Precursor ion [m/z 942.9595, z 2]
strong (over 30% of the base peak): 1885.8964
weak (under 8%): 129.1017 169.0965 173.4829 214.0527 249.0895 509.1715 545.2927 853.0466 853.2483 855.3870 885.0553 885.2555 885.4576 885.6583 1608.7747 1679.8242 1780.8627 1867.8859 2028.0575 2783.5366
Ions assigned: 249.09 -> b(2); 509.17 -> b(4); 545.29 -> y(6)
Rank 1: TM(ox)MEVFLQEKSPAVATS
Chance of being right: 0.55
Precursor neutral mass: 1883.904 Da

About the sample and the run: The analysed material came from Homo sapiens. The sample: run type: fraction series; strain: SK-N-MC expressing HLA-A*02:01; material: cells; health: Ewing sarcoma; treatment: untreated; extract: HLA class I peptides (bb7.2 immunoprecipitation); fraction: 8. Protease: none. Note that the instrument was Orbitrap Fusion.